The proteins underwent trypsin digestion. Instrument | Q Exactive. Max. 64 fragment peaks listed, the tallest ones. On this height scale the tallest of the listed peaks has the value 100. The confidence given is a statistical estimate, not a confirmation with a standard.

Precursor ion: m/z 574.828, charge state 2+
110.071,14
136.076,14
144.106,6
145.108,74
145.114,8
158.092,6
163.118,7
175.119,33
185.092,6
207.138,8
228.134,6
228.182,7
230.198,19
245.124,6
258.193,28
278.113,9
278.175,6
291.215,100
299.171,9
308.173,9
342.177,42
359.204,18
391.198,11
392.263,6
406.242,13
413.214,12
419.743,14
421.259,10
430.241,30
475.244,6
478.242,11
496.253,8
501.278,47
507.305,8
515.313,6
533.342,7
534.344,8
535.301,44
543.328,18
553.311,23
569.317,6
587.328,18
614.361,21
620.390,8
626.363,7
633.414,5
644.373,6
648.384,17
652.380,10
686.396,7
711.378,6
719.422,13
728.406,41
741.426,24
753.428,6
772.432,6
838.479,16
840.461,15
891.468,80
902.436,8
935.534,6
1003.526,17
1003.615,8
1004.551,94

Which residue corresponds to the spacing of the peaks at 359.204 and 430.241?
They sit 71.037 apart, and that matches alanine (A) (residue mass 71.037).

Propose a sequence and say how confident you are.
(+144.10)-LYNIAAPSR (99%)

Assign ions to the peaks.
891.468: y8; 145.108: cleaved tag; 501.278: y5; 535.301: b3; 342.177: y3-NH3; 728.406: y7; 175.119: y1; 430.241: y4; 258.193: b1; 614.361: y6; 230.198: a1; 359.204: y3; 648.384: b4; 136.076: Y immonium; 719.422: b5; 413.214: y4-NH3; 391.198: internal YNI; 421.259: b2; 299.171: y6-NH3²⁺; 278.113: internal YN; 507.305: a3; 620.390: a4; 158.092: y1-NH3; 245.124: y2-NH3; 185.092: internal PS; 711.378: y7-NH3; 228.134: internal NI

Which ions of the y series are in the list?
y1, y3, y4, y5, y6, y7 and y8.

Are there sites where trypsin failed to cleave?
Zero missed sites.

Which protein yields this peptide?
Lysophosphatidylserine lipase ABHD12 (Abhd12, Q99LR1), residues 344 to 352.

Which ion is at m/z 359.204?
m/z 359.204 corresponds to y3, i.e. the last 3 residues (PSR), charge 1+.